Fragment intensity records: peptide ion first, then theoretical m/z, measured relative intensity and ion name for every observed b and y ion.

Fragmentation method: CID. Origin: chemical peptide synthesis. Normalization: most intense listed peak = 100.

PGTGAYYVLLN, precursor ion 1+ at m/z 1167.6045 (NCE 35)
384.188	2.0 "b5"
547.251	16.0 "b6"
621.361	2.0 "y5"
710.314	24.0 "b7"
809.383	61.0 "b8"
922.467	91.0 "b9"
1035.551	100.0 "b10"

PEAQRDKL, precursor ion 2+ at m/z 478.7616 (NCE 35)
227.103	23.0 "b2"
260.197	10.0 "y2"
298.140	5.0 "b3"
349.167	3.0 "b6++"
365.714	7.0 "y6++"
375.224	2.0 "y3"
413.214	100.0 "b7++"
426.198	4.0 "b4"
430.235	10.0 "y7++"
531.325	5.0 "y4"
582.299	4.0 "b5"
659.383	7.0 "y5"
697.326	20.0 "b6"
730.421	47.0 "y6"
825.421	1.0 "b7"
859.463	9.0 "y7"

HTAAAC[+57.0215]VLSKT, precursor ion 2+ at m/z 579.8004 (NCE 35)
226.616	4.0 "b5++"
239.114	43.0 "b2"
248.160	20.0 "y2"
274.176	6.0 "y5++"
306.632	2.0 "b6++"
310.151	11.0 "b3"
335.193	20.0 "y3"
354.191	3.0 "y6++"
356.166	8.0 "b7++"
381.188	11.0 "b4"
389.710	2.0 "y7++"
412.708	8.0 "b8++"
425.229	4.0 "y8++"
448.277	19.0 "y4"
452.225	23.0 "b5"
456.224	22.0 "b9++"
460.747	6.0 "y9++"
511.271	77.0 "y10++"
520.271	84.0 "b10++"
547.345	27.0 "y5"
612.256	10.0 "b6"
707.376	8.0 "y6"
711.324	38.0 "b7"
778.413	22.0 "y7"
824.408	80.0 "b8"
849.450	28.0 "y8"
911.440	82.0 "b9"
920.487	100.0 "y9"
1021.535	39.0 "y10"
1039.535	8.0 "b10"

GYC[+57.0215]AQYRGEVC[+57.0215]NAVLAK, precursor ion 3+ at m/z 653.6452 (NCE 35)
218.150	2.0 "y2"
221.092	4.0 "b2"
331.234	3.0 "y3"
381.123	15.0 "b3"
388.210	3.0 "y7++"
430.302	3.0 "y4"
437.744	6.0 "y8++"
450.195	5.0 "b7++"
452.160	5.0 "b4"
478.706	1.0 "b8++"
501.340	3.0 "y5"
502.266	2.0 "y9++"
530.776	3.0 "y10++"
543.227	12.0 "b9++"
580.218	67.0 "b5"
592.761	13.0 "b10++"
608.827	10.0 "y11++"
615.382	10.0 "y6"
672.777	4.0 "b11++"
690.359	45.0 "y12++"
729.798	2.0 "b12++"
743.282	4.0 "b6"
754.388	39.0 "y13++"
765.317	4.0 "b13++"
775.413	19.0 "y7"
789.906	89.0 "y14++"
814.851	6.0 "b14++"
869.922	100.0 "y15++"
871.393	33.0 "b15++"
874.482	11.0 "y8"
899.383	3.0 "b7"
906.911	14.0 "b16++"
1060.546	7.0 "y10"
1085.447	4.0 "b9"
1184.515	2.0 "b10"

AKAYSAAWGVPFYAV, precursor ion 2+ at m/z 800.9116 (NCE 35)
352.187	3.0 "y3"
521.272	2.0 "b5"
592.309	6.0 "b6"
596.308	80.0 "y5"
625.322	2.0 "b12++"
663.346	12.0 "b7"
695.376	3.0 "y6"
706.854	8.0 "b13++"
742.372	14.0 "b14++"
752.398	12.0 "y7"
849.425	23.0 "b8"
906.447	4.0 "b9"
938.477	12.0 "y8"
1005.515	100.0 "b10"
1009.514	5.0 "y9"
1080.551	1.0 "y10"
1167.583	2.0 "y11"
1249.636	7.0 "b12"
1412.700	3.0 "b13"

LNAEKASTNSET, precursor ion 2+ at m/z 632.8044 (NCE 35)
228.134	5.5 "b2"
299.171	2.7 "b3"
336.140	2.7 "y3"
408.217	2.7 "b8++"
428.214	4.1 "b4"
450.183	4.1 "y4"
465.238	2.7 "b9++"
508.754	6.8 "b10++"
519.241	5.5 "y10++"
551.231	11.0 "y5"
556.309	21.9 "b5"
573.275	100.0 "b11++"
576.262	8.2 "y11++"
627.346	2.7 "b6"
709.300	6.8 "y7"
714.378	13.7 "b7"
815.426	6.8 "b8"
837.395	8.2 "y8"
929.469	13.7 "b9"
966.437	8.2 "y9"
1016.501	15.1 "b10"
1037.475	21.9 "y10"
1145.543	6.8 "b11"

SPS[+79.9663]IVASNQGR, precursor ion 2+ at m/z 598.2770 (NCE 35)
175.119	1.0 "y1"
185.092	5.0 "b2"
232.140	6.0 "y2"
281.141	1.0 "y5++"
352.090	4.0 "b3"
360.199	8.0 "y3"
366.193	3.0 "y7++"
422.735	2.0 "y8++"
465.174	7.0 "b4"
474.242	28.0 "y4"
506.235	10.0 "y9++"
554.761	8.0 "y10++"
561.274	55.0 "y5"
564.243	35.0 "b5"
632.311	100.0 "y6"
635.280	13.0 "b6"
722.312	3.0 "b7"
731.379	63.0 "y7"
836.355	1.0 "b8"
844.464	8.0 "y8"
964.414	3.0 "b9"
1011.462	3.0 "y9"
1021.435	2.0 "b10"